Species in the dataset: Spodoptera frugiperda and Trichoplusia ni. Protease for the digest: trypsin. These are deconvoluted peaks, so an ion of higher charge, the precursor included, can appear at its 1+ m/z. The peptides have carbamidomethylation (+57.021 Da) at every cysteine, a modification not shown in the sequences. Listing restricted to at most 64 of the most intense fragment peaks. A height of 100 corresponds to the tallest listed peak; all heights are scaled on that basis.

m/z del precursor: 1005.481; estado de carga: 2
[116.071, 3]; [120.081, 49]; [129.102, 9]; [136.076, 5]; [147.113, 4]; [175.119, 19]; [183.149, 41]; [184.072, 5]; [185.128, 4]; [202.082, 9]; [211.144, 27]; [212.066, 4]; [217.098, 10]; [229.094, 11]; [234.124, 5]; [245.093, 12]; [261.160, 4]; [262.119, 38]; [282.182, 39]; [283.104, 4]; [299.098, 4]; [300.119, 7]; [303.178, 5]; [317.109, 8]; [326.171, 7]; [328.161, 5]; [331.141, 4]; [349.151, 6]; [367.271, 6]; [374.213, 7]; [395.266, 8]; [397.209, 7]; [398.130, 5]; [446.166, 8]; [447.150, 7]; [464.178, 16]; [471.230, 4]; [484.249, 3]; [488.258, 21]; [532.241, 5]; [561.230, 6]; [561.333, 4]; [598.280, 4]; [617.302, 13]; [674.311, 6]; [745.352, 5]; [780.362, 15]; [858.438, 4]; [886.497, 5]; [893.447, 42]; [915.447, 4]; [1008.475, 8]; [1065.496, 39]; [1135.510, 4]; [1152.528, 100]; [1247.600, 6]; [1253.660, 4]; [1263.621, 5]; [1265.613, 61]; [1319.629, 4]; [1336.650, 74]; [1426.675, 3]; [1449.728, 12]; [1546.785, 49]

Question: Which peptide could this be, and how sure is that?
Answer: FNSDPIALSGDLYENAQR
Confidence: 99%

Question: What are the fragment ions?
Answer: 120.08 -> imm(F) | 136.08 -> imm(Y) | 175.12 -> y1 | 183.15 -> int(PI-28) | 184.07 -> int(NS-18) | 185.13 -> int(IA) | 202.08 -> int(NS) | 211.14 -> int(PI) | 234.12 -> a2 | 245.09 -> b2-17 | 262.12 -> b2 | 282.18 -> int(PIA) | 299.10 -> int(NSD-18) | 300.12 -> int(SDP) | 303.18 -> y2 | 317.11 -> int(NSD) | 326.17 -> int(DPI) | 331.14 -> b3-18 | 349.15 -> b3 | 374.21 -> y3 | 395.27 -> int(PIAL) | 397.21 -> int(DPIA) | 446.17 -> b4-18 | 447.15 -> b4-17 | 464.18 -> b4 | 471.23 -> y4-17 | 488.26 -> y4 | 561.23 -> b5 | 617.30 -> y5 | 674.31 -> b6 | 745.35 -> b7 | 780.36 -> y6 | 858.44 -> b8 | 893.45 -> y7 | 1008.48 -> y8 | 1065.50 -> y9 | 1135.51 -> y10-17 | 1152.53 -> y10 | 1247.60 -> y11-18 | 1265.61 -> y11 | 1319.63 -> y12-17 | 1336.65 -> y12 | 1449.73 -> y13 | 1546.79 -> y14